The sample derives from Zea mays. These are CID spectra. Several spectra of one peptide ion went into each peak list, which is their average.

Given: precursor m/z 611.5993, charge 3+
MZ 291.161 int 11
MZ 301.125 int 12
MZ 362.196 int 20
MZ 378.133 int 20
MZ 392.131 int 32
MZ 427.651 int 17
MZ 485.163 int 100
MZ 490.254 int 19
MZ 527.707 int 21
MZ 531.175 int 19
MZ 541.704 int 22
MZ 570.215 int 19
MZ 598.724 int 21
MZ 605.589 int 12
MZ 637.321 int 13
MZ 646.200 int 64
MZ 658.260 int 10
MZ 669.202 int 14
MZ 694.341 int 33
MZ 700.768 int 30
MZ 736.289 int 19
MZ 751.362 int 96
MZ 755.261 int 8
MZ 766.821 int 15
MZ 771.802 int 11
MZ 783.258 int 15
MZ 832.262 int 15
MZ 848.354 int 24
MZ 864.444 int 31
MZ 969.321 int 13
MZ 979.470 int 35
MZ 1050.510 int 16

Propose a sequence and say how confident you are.
HYDDDHADIGGFGAASGK, firm, 99%

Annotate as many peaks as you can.
291.16 → y3
362.20 → y4
490.25 → y6
637.32 → y7
694.34 → y8
751.36 → y9
864.44 → y10
979.47 → y11
1050.51 → y12
766.82 → y16^2
848.35 → y17^2
301.13 → b2
531.18 → b4
646.20 → b5
783.26 → b6
392.13 → b6^2
427.65 → b7^2
969.32 → b8
485.16 → b8^2
541.70 → b9^2
570.22 → b10^2
598.72 → b11^2
700.77 → b13^2
736.29 → b14^2
771.80 → b15^2
755.26 → a6
605.59 → precursor-H2O^3

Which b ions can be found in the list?
b2, b4, b5, b6, b7, b8, b9, b10, b11, b13, b14 and b15.